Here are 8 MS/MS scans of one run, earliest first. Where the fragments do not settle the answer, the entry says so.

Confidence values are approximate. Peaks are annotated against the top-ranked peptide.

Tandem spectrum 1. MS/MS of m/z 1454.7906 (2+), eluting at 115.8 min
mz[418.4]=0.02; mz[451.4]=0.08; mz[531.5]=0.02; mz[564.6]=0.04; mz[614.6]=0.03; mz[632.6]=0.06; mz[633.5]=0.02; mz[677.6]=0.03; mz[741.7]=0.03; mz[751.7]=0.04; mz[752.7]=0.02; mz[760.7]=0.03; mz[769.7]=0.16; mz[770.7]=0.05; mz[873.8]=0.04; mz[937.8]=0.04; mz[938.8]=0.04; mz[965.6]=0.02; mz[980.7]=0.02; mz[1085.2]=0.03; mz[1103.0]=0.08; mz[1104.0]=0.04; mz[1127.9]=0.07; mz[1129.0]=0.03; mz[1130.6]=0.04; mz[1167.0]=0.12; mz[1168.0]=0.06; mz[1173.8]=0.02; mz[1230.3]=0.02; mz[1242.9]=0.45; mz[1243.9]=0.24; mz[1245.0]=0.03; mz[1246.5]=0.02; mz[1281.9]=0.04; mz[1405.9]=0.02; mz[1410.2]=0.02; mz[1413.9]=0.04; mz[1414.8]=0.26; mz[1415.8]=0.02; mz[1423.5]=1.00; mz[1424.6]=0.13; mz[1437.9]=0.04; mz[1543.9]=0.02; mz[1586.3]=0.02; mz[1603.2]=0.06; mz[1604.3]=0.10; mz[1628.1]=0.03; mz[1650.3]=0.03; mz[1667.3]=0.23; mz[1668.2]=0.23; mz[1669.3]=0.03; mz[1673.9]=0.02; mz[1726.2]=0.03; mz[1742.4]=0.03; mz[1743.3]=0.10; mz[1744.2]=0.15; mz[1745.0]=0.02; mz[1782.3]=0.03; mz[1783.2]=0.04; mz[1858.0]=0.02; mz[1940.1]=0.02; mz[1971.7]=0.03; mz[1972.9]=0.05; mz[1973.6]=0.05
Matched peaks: 418.4 is b1; 451.4 is y1; 531.5 is b2; 564.6 is y2; 614.6 is b3-H2O; 632.6 is b3; 633.5 is b3 M+1; 677.6 is y3; 741.7 is a4; 751.7 is b4-H2O; 752.7 is b4-H2O M+1; 769.7 is b4; 770.7 is b4 M+1; 937.8 is y5; 980.7 is b6; 1127.9 is b7; 1129.0 is b7 M+1; 1167.0 is y7; 1168.0 is y7 M+1; 1242.9 is b8; 1243.9 is b8 M+1; 1246.5 is y19 2+; 1413.9 is b10; 1628.1 is b12; 1667.3 is y12; 1668.2 is y12 M+1; 1726.2 is b13-NH3; 1743.3 is b13; 1782.3 is y13; 1783.2 is y13 M+1
Possible peptides:
1. [TMTpro]-IITHPNFN[Deamidated]GNTLDNDIM[Oxidation]LIK[TMTpro]: good
Formula: C117[13C]14H212N28[15N]4O39S | Error: +0.2 ppm | Matched intensity: 48% | Bonds covered: 14 of 19 | Precursor neutral mass: 2907.567 Da

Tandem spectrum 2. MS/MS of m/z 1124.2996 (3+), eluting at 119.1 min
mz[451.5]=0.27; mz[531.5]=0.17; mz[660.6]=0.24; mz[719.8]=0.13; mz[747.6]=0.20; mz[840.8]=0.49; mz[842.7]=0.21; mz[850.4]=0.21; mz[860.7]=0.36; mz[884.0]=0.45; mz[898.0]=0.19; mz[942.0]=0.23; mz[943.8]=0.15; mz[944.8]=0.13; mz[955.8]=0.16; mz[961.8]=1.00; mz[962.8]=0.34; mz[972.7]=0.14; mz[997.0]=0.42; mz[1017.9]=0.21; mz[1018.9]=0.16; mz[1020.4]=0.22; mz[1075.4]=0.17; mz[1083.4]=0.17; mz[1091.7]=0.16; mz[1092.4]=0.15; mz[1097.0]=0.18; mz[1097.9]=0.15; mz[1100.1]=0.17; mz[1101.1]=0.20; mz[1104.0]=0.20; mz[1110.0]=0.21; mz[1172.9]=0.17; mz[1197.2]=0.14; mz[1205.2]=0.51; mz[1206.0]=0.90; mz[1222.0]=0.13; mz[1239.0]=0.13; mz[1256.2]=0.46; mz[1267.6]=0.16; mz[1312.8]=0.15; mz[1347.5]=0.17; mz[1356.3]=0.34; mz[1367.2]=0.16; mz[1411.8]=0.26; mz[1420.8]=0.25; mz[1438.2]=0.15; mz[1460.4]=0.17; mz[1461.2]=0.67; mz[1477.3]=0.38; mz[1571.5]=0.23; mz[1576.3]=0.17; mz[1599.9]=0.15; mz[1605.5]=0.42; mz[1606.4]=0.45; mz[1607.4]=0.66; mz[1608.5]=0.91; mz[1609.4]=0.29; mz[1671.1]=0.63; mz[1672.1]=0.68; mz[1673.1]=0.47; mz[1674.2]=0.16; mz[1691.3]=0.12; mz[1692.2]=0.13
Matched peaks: 451.5 is y1; 531.5 is b2; 660.6 is b3; 719.8 is y7 2+; 747.6 is b4; 840.8 is y9 2+; 842.7 is b5-H2O; 860.7 is b5; 884.0 is y2; 943.8 is b6-H2O; 955.8 is y11 2+; 961.8 is b6; 962.8 is b6 M+1; 997.0 is y3; 1020.4 is y12 2+; 1110.0 is y4; 1205.2 is y15 2+; 1222.0 is y5-NH3; 1239.0 is y5; 1438.2 is y7; 1460.4 is b20 2+
Possible peptides:
1. [TMTpro]-LLESLTPLC[Carbamidomethyl]EDDNQAQEIIK[TMTpro]K[TMTpro] selected as M+1: firm
Formula: C129[13C]21H252N30[15N]6O47S | Matched intensity: 33% | Bonds covered: 14 of 20 | Precursor neutral mass: 3369.877 Da (M+1 peak)

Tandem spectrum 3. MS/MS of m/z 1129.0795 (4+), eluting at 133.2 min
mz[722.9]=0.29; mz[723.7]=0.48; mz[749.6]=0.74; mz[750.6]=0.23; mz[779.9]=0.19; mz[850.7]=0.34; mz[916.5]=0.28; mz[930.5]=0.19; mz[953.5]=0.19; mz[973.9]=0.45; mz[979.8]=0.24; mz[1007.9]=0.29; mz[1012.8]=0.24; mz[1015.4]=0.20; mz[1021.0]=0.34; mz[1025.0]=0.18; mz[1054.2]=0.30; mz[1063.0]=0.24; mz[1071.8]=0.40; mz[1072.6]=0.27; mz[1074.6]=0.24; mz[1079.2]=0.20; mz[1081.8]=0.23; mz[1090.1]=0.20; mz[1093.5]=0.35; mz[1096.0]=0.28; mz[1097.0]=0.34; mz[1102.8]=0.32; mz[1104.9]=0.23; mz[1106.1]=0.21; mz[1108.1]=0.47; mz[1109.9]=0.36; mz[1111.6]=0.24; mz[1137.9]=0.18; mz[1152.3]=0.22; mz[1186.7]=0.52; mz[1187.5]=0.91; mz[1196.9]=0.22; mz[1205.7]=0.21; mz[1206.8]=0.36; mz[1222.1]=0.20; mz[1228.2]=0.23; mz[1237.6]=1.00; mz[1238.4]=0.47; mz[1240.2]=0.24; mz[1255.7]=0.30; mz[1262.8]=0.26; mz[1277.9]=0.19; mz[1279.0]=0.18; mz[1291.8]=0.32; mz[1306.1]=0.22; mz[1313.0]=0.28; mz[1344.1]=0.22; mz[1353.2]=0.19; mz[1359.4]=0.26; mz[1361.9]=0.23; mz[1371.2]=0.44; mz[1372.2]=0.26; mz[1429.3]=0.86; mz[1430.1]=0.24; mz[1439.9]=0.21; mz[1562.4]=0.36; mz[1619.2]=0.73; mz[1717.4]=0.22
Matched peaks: 749.6 is y4; 750.6 is y4 M+1; 850.7 is y5; 916.5 is b11 2+; 973.9 is b12 2+; 1021.0 is y16 2+; 1081.8 is y7; 1137.9 is b15 2+; 1187.5 is b16 2+; 1237.6 is b17 2+; 1371.2 is b20 2+; 1619.2 is b24 2+
Possible peptides:
1. [TMTpro]-TQ[Deamidated]DSEGSFK[TMTpro]LEDPTEVTPGLSFFNPVC[Carbamidomethyl]ATPNSK[TMTpro]: tentative
2. [TMTpro]-TQDSEGSFK[TMTpro]LEDPTEVTPGLSFFN[Deamidated]PVC[Carbamidomethyl]ATPNSK[TMTpro]: speculative
Precursor neutral mass: 4512.289 Da

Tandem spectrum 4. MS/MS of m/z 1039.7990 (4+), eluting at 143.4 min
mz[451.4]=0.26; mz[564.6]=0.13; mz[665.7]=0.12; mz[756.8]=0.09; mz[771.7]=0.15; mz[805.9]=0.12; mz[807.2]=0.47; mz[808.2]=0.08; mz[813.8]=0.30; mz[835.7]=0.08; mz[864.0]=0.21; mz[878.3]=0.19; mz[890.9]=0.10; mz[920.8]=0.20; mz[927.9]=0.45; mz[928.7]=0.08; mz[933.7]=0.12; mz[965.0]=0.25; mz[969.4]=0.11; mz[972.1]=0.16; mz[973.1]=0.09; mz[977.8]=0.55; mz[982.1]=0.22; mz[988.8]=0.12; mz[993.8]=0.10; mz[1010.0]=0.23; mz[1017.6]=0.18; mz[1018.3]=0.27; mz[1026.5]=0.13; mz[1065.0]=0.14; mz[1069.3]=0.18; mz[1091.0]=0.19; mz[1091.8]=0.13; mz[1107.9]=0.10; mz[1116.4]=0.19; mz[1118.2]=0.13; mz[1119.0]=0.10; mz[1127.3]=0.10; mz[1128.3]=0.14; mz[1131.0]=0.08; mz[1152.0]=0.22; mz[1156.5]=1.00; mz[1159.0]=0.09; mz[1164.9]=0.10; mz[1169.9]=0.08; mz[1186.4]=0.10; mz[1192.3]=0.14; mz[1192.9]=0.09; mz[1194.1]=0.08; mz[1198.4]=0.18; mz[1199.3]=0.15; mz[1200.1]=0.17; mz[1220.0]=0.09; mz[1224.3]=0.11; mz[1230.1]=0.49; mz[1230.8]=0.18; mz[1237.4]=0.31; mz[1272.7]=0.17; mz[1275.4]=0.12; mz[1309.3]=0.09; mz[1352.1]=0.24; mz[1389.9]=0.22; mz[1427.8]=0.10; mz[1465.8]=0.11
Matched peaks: 451.4 is y1; 807.2 is y11 2+; 813.8 is b9 2+; 835.7 is y5; 878.3 is b10 2+; 927.9 is b11 2+; 965.0 is y14 2+; 993.8 is y15 2+; 1107.9 is y17 2+; 1152.0 is y18 2+; 1465.8 is b21 2+ or y10-H2O
Possible peptides:
1. [TMTpro]-LK[TMTpro]DYGVDLIEVSDNGC[Carbamidomethyl]GVEEENFEGLTLK[TMTpro] selected as M+1: firm
Formula: C164[13C]21H295N37[15N]6O61S | Matched intensity: 22% | Bonds covered: 9 of 28 | Precursor neutral mass: 4155.167 Da (M+1 peak)

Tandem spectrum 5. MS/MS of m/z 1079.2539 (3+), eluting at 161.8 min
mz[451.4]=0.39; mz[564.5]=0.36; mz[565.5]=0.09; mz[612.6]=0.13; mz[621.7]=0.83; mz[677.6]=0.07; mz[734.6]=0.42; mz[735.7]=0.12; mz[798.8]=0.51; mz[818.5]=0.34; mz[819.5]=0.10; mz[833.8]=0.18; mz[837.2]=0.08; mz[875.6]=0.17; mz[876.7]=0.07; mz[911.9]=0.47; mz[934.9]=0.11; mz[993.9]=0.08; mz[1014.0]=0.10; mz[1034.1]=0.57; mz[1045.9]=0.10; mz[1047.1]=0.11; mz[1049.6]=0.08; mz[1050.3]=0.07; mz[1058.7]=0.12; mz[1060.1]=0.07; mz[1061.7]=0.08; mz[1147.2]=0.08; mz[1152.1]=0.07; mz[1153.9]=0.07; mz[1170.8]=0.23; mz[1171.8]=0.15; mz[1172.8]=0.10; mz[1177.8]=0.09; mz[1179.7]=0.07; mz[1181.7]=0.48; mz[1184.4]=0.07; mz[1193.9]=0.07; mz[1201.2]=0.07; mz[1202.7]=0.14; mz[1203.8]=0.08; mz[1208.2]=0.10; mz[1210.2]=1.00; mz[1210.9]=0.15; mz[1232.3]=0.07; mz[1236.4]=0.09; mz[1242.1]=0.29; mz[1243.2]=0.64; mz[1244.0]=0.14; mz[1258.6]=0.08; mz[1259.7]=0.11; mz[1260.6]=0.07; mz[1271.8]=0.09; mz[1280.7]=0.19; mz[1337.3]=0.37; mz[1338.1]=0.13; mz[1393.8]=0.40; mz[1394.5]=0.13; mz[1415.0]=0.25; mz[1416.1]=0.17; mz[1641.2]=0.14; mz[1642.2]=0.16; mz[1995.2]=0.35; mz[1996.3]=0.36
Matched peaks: 451.4 is y1; 564.5 is y2; 565.5 is y2 M+1; 621.7 is y9 2+; 677.6 is y3; 734.6 is y4; 735.7 is y4 M+1; 798.8 is y13 2+; 818.5 is b7; 819.5 is b7 M+1; 833.8 is y5; 875.6 is b8; 876.7 is b8 M+1; 911.9 is y15 2+; 934.9 is y6; 1170.8 is b11; 1171.8 is b11 M+1; 1242.1 is y9; 1415.0 is b13; 1416.1 is b13 M+1; 1641.2 is b15; 1642.2 is b15 M+1; 1995.2 is b19; 1996.3 is b19 M+1
Possible peptides:
1. TYLPDEVGPPTPFPEPGAEPPLTVGLLK[TMTpro]: good
Formula: C146[13C]7H236N30[15N]2O44 | Error: +0.3 ppm | Matched intensity: 48% | Bonds covered: 12 of 27 | Precursor neutral mass: 3234.740 Da

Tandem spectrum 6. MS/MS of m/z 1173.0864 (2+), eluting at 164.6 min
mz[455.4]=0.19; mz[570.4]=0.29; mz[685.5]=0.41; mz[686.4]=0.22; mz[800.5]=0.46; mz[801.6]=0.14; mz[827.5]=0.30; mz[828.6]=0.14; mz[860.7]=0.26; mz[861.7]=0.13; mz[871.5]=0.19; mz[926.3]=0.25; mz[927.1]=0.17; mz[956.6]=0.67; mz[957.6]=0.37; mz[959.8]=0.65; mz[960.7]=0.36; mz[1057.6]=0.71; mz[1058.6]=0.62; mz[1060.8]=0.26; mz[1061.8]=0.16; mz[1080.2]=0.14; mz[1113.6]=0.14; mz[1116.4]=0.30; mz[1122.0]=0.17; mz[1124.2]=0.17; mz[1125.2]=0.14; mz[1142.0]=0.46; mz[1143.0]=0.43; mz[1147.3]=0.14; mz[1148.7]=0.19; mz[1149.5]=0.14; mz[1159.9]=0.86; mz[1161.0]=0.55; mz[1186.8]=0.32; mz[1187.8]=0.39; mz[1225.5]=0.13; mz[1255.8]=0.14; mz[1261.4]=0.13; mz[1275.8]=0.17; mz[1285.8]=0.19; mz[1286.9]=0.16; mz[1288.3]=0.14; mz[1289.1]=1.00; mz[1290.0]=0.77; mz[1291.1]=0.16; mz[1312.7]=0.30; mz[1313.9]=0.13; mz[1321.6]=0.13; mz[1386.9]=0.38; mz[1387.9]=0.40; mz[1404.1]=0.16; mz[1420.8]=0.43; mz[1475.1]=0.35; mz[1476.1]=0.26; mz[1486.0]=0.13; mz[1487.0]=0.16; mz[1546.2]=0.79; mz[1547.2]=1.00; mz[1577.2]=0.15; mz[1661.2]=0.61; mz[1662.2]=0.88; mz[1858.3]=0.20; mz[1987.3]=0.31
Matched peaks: 570.4 is y5-H2O; 685.5 is y6; 686.4 is y6 M+1; 800.5 is y7; 801.6 is y7 M+1; 860.7 is b5; 861.7 is b5 M+1; 871.5 is y8; 959.8 is b6; 960.7 is b6 M+1; 1057.6 is y9; 1060.8 is b7; 1061.8 is b7 M+1; 1142.0 is b8-H2O; 1159.9 is b8; 1161.0 is b8 M+1; 1186.8 is y10; 1285.8 is y11; 1286.9 is y11 M+1; 1289.1 is b9; 1290.0 is b9 M+1; 1386.9 is y12; 1387.9 is y12 M+1; 1475.1 is b10; 1476.1 is b10 M+1; 1486.0 is y13; 1546.2 is b11; 1661.2 is b12
Possible peptides:
1. [TMTpro]-VWGNVVTVEWADPVEEPD: fair
Precursor neutral mass: 2344.158 Da

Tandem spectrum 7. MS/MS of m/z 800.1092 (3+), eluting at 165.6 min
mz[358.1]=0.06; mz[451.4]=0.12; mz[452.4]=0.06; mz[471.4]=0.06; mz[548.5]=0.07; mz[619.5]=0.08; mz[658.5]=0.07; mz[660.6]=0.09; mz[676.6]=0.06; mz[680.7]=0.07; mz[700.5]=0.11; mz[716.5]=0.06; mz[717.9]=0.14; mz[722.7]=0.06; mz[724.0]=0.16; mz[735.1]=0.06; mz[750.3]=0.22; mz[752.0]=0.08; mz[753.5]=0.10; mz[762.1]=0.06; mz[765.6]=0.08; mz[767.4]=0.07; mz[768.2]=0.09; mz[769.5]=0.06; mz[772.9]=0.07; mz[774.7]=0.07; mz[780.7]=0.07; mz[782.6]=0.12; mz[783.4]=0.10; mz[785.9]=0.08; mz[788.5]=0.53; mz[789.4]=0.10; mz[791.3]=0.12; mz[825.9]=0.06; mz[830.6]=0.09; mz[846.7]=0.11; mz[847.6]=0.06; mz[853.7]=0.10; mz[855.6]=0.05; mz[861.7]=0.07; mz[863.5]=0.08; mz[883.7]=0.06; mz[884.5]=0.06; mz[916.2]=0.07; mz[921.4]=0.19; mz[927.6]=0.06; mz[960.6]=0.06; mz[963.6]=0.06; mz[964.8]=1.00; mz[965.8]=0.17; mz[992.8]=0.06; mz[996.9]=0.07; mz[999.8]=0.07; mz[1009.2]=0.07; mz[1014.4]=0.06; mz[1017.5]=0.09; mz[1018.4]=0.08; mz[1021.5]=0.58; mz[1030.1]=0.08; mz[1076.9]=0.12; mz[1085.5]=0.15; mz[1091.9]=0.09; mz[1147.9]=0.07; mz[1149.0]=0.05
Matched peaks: 358.1 is b3; 471.4 is b4; 619.5 is y5; 700.5 is y12 2+; 724.0 is y19 3+; 750.3 is y13 2+; 863.5 is y15 2+; 921.4 is y16 2+; 960.6 is y8; 964.8 is y17 2+; 1021.5 is y18 2+; 1085.5 is y19 2+
Possible peptides:
1. DNQLSDQVVLNIVEVLPHLPR: good
Formula: C106H176N30O33 | Error: +1.7 ppm | Matched intensity: 37% | Bonds covered: 9 of 20 | Precursor neutral mass: 2397.306 Da

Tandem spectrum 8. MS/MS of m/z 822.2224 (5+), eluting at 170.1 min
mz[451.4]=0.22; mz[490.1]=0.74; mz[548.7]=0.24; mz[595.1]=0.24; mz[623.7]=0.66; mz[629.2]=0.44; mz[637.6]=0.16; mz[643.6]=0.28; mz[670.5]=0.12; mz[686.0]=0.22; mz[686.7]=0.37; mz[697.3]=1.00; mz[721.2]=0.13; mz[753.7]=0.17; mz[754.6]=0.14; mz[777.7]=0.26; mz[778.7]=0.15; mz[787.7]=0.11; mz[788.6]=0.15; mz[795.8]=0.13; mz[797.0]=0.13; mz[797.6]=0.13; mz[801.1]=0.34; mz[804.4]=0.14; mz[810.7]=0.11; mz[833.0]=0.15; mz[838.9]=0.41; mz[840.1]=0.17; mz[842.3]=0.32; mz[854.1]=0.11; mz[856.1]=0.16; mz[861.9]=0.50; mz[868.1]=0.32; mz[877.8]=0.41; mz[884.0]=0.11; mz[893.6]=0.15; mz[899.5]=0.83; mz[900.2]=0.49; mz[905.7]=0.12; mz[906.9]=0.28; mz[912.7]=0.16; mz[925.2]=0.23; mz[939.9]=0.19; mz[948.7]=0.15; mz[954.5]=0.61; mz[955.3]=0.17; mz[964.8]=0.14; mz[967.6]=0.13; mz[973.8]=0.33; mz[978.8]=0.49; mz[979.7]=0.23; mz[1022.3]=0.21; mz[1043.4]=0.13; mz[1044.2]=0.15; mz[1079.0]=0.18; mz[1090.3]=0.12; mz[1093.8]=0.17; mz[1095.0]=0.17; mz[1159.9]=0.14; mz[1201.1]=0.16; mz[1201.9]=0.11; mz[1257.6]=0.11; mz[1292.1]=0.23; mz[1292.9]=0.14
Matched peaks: 490.1 is y10 2+; 623.7 is y13 2+; 629.2 is b9 2+; 670.5 is y6; 753.7 is y15 2+; 842.3 is b13 2+; 899.5 is b14 2+; 978.8 is y10; 979.7 is y10 M+1; 1079.0 is b17 2+; 1201.1 is b19 2+; 1257.6 is b9 or b20 2+
Possible peptides:
1. [TMTpro]-LLHGDAAN[Deamidated]C[Carbamidomethyl]PSLENMDLDELSLFGPLPGPGPALVDR selected as M+1: speculative
2. [TMTpro]-LLHGDAANC[Carbamidomethyl]PSLEN[Deamidated]MDLDELSLFGPLPGPGPALVDR selected as M+1: speculative
3. [TMTpro]-LLHGDAANC[Carbamidomethyl]PSLENMDLDELSLFGPLPGPGPALVDR selected as M+2: speculative
Precursor neutral mass: 4106.076 Da (M+1 peak)

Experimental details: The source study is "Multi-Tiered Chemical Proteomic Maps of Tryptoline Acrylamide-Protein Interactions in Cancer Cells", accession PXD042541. Species: Homo sapiens. The study maps protein targets of stereochemically defined, alkyne-tagged tryptoline acrylamide electrophiles (stereoprobes) in human cancer cells. It combines protein-directed and cysteine-directed activity-based protein profiling of compound-treated cells. Each run appears to combine several compound treatments in one multiplexed sample. Human cancer cells treated with alkynylated stereoprobes; labelled proteins enriched and analysed by multiplexed chemoproteomic LC-MS/MS on Orbitrap Fusion/Eclipse. Conditions of this sample: strain: Ramos; material: cells. The protease used was trypsin. Ion dissociation was performed by CID. Low-resolution MS/MS; allow 0.5 m/z on fragment masses.